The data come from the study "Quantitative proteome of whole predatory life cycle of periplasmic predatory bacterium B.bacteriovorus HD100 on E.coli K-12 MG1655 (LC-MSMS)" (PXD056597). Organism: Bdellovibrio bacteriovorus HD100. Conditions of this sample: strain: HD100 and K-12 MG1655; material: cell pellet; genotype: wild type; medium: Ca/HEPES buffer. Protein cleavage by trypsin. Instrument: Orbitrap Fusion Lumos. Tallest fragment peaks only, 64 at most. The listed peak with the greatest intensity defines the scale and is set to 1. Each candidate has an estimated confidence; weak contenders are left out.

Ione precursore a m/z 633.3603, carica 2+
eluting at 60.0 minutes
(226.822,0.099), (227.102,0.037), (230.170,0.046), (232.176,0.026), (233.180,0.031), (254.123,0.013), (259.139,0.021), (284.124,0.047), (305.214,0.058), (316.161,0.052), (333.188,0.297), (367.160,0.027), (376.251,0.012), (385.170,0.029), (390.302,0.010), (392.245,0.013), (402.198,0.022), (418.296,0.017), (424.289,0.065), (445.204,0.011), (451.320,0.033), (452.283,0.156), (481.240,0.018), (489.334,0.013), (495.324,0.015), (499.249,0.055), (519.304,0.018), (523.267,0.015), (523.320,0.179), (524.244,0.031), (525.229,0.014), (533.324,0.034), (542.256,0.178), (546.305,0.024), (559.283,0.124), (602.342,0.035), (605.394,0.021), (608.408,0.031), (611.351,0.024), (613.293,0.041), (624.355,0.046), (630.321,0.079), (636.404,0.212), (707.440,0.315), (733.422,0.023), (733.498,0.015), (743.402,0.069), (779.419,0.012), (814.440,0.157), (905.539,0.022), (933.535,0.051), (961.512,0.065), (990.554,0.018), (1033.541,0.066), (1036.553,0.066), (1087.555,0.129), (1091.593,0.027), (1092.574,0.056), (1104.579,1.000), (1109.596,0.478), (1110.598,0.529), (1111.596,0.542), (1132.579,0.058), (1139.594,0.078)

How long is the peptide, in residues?
9 residues.

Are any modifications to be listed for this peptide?
Yes. What should be reported: a TMTpro tag on the N-terminus.

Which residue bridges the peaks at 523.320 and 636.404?
The interval measures 113.084 and matches leucine or isoleucine (L/I), residue mass 113.084.

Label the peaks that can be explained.
333.188 y3
559.283 y5
630.321 y6
743.402 y7
814.440 y8
452.283 b1
523.320 b2
636.404 b3
707.440 b4
933.535 b6
990.554 b7
259.139 y2-NH3
316.161 y3-NH3
445.204 y4-NH3
542.256 y5-NH3
613.293 y6-NH3
424.289 a1
495.324 a2
608.408 a3
905.539 a6
624.355 precursor-H2O++
284.124 int PEG
385.170 int PEGT
305.214 whole tag

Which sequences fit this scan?
1. (tmtpro)-FALAPEGTR, high

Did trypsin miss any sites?
Missed sites: 0.